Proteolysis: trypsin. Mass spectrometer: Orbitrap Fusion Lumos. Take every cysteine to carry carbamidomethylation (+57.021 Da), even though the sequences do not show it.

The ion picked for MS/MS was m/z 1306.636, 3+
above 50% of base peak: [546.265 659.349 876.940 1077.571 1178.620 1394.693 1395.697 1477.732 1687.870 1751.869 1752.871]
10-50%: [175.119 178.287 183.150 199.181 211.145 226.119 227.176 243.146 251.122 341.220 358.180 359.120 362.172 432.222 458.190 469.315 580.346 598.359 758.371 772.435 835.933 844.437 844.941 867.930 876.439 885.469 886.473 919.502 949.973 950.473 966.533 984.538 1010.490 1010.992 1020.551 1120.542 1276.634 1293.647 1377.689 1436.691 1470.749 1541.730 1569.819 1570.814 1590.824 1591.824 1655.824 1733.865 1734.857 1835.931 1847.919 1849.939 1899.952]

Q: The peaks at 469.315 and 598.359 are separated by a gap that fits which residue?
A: For a gap of 129.044, the match is glutamate (E), with residue mass 129.043.

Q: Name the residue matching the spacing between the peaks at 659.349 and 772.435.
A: The residue mass of leucine or isoleucine (L/I) is 113.084, which matches the gap of 113.086.

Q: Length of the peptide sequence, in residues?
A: It has 35 residues.

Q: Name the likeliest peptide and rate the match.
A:
  LINKETGEVKDQDVFMGDFPIM[+15.9949]TDTGTFIINGAER, very strong, 99%

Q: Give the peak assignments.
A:
175.12: y1
432.22: y4
546.27: y5
659.35: y6
772.44: y7
919.50: y8
1020.55: y9
1077.57: y10
1178.62: y11
1293.65: y12
1394.69: y13
1541.73: y14
1751.87: y16
876.44: y16++
949.97: y17++
227.18: b2
341.22: b3
469.32: b4
598.36: b5
885.47: b8
984.54: b9
1470.75: b13
1569.82: b14
1847.92: b16
1010.49: b18++
1477.73: y14-CH4SO
1590.82: y15-CH4SO
1687.87: y16-CH4SO
1733.87: y16-H2O
1734.86: y16-NH3
844.44: y16-CH4SO++
867.93: y16-NH3++
580.35: b5-H2O
966.53: b9-H2O
199.18: a2
183.15: int(PI-CO)
211.15: int(PI)
243.15: int(NK)
358.18: int(PIM[+15.9949])
359.12: int(DQD)
362.17: int(DVF)
458.19: int(DQDV)
886.47: b8 iso1
950.47: y17++ iso1
1010.99: b18++ iso1
1395.70: y13 iso1
1591.82: y15-CH4SO iso1
1752.87: y16 iso1